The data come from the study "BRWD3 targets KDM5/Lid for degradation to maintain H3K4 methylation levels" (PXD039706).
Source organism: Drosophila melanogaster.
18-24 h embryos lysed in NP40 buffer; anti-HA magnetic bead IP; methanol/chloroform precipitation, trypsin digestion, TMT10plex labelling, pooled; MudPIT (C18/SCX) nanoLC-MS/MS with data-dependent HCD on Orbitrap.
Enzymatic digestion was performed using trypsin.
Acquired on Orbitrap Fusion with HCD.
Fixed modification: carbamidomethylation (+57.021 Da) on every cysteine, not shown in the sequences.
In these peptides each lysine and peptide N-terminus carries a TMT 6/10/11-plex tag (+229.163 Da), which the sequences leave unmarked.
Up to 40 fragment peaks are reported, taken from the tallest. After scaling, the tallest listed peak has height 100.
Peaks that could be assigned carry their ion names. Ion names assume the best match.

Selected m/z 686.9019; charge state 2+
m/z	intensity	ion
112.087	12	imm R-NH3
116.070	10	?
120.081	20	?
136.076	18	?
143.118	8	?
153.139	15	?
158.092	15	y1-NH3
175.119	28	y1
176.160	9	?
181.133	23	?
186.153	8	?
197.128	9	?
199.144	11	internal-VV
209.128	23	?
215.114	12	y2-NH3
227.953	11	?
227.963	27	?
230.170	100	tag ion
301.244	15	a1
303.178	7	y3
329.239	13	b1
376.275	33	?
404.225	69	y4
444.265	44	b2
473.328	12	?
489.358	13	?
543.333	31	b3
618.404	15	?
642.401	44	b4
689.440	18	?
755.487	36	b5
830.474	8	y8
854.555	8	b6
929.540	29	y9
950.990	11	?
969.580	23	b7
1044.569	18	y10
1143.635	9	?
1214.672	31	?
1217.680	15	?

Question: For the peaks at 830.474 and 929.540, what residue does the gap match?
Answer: The residue mass of valine (V) is 99.068, which matches the gap of 99.066.

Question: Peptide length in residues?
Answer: 11 residues long.

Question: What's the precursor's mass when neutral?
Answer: 1371.789 Da = 2 × (m/z − 1.00728).

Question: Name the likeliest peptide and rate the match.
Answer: VDVVLVDTAGR [0.99]

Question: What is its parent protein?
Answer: Signal recognition particle receptor subunit alpha homolog (SrpRalpha, Q9U5L1), residues 491 to 501.

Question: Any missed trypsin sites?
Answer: The peptide contains none.